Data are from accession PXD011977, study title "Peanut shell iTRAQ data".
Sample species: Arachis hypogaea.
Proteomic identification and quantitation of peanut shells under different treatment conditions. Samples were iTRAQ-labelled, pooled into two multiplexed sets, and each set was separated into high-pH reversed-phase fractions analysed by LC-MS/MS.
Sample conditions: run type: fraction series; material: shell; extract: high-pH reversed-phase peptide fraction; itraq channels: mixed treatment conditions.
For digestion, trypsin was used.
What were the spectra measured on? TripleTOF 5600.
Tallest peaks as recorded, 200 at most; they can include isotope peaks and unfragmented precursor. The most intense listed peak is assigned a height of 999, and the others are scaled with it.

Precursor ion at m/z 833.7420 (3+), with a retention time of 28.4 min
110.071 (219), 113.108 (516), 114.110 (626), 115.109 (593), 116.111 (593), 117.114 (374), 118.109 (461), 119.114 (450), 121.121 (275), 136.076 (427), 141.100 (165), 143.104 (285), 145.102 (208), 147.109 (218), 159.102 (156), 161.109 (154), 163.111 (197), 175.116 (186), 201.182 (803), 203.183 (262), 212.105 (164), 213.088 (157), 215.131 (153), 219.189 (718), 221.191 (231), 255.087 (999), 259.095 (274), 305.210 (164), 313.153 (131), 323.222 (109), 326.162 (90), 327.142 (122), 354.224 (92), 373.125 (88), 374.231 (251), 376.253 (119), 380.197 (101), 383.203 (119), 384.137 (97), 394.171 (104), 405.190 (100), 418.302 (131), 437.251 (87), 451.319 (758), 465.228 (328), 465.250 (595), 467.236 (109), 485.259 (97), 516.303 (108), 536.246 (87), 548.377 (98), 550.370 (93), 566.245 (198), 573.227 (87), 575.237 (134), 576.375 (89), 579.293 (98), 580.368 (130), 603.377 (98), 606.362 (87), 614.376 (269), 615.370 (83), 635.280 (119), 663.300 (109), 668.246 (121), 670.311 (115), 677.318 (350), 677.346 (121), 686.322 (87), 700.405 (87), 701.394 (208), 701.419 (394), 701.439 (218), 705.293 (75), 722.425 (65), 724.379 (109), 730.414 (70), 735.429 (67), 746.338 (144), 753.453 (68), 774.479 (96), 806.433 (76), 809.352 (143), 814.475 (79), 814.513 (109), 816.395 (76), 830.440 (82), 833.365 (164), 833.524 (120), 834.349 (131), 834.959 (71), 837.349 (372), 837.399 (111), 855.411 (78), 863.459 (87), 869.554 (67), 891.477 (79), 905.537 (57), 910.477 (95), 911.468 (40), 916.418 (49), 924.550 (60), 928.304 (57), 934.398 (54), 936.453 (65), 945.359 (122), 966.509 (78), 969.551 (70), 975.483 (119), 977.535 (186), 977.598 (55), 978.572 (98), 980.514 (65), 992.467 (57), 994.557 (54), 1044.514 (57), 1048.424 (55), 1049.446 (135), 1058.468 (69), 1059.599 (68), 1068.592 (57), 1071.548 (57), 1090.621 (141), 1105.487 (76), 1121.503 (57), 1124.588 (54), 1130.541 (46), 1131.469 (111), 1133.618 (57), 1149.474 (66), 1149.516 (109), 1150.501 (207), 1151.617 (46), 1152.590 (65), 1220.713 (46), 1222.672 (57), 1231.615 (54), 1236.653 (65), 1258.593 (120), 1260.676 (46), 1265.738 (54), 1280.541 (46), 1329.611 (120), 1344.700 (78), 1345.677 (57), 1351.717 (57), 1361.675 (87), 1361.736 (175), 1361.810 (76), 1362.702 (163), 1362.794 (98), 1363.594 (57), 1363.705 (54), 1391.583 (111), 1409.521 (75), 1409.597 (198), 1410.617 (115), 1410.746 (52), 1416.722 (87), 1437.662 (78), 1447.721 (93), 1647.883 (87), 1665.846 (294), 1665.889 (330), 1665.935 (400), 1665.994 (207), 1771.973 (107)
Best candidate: (+304.21)-C(+57.02)PDC(+57.02)PNTMEIYISYK(+304.21), 99%
Modified residues: an iTRAQ 8-plex tag on the N-terminus, carbamidomethylation on C1, carbamidomethylation on C4 and an iTRAQ 8-plex tag on K15
Precursor error: -2.5 ppm
Share of listed intensity explained: 31%
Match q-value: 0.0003
Fragment annotation:
113.11: reporter
114.11: reporter
115.11: reporter
116.11: reporter
117.11: reporter
118.11: reporter
119.11: reporter
121.12: reporter
136.08: immonium Y
313.15: internal-PNT
437.25: a1
451.32: y1
465.25: b1
614.38: y2
677.32: b3
686.32: internal-PNTMEI
701.42: y3
814.51: y4
837.35: b4
916.42: b5-18
934.40: b5
1131.47: b7-18
1149.52: b7
1280.54: b8
1391.58: b9-18
1409.60: b9